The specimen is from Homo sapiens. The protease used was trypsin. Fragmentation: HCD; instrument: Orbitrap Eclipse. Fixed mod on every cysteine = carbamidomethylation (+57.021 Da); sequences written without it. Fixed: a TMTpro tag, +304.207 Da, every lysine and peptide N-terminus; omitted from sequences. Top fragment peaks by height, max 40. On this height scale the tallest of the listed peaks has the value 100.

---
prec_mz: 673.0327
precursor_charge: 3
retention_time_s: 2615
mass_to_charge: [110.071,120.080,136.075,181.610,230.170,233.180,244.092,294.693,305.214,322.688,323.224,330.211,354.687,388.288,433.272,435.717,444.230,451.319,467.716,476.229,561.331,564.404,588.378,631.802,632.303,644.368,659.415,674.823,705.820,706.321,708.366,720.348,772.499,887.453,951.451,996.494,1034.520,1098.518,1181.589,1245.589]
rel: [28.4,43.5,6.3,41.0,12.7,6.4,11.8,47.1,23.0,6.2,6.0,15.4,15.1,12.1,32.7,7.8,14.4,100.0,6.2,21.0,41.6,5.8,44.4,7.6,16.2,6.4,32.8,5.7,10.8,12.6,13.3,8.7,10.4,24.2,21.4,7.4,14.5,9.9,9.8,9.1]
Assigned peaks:
y_1 +K: 451.319
y_2 +H: 588.378
y_2^2: 294.693
y_3 +A: 659.415
y_3^2: 330.211
y_4 +L: 772.499
b_1 +Q: 433.272
b_2 +Q: 561.331
b_3 +M(ox): 708.366
b_5 +QD: 951.451
b_6 +F: 1098.518
b_7 +F: 1245.589
b_3-CH4SO: 644.368
b_5-CH4SO: 887.453
b_6-CH4SO: 1034.520
b_7-CH4SO: 1181.589
int. QD: 244.092
Imm-H: 110.071
Imm-F: 120.080
tag ion: 305.214
Possible sequences:
1) QQM(ox)QDFFLAHK, probability 99%
Formula: C79[13C]14H143N19[15N]4O24S | Theoretical neutral mass: 2016.0748 Da | Cleavages seen: 9 of 10 | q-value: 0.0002